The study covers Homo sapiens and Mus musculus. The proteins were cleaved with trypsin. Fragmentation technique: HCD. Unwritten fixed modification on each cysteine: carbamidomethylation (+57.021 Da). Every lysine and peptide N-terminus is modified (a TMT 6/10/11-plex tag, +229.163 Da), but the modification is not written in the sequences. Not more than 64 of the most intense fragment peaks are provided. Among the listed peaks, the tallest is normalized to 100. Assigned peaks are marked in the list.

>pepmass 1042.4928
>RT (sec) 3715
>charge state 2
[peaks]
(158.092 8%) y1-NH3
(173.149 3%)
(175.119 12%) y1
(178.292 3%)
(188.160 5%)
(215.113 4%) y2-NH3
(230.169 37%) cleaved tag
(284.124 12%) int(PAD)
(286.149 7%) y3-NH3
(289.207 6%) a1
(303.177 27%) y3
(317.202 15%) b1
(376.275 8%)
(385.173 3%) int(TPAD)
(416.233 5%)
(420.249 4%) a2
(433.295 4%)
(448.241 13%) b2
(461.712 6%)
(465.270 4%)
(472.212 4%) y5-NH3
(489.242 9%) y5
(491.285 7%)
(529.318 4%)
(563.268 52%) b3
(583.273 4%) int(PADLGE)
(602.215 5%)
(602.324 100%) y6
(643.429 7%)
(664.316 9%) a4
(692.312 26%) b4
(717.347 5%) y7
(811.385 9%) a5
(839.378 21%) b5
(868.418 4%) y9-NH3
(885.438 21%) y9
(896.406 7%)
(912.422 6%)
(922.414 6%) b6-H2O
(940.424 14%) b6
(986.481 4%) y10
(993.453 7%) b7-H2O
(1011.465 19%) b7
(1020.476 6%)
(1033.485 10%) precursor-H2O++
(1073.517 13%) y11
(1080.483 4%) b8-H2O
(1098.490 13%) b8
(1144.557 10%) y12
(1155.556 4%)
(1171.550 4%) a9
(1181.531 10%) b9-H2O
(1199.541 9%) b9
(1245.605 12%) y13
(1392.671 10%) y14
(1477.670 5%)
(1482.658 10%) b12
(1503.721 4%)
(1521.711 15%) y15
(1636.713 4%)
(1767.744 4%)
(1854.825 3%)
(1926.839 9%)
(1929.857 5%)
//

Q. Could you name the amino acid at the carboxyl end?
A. R, arginine.

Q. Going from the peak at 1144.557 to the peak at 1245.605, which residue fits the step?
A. Taking the difference yields 101.048, in agreement with threonine (T), residue mass 101.048.

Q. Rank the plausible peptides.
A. SMDEFTASTPADLGEAGR
Certainty: 0.99

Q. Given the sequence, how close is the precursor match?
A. Computed m/z 1042.4938, giving -1.0 ppm error.

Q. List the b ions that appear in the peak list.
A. b1, b2, b3, b4, b5, b6, b7, b8, b9 and b12.

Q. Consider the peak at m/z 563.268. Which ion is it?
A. It is b3 at m/z 563.268: the first 3 residues (SMD), charge 1+.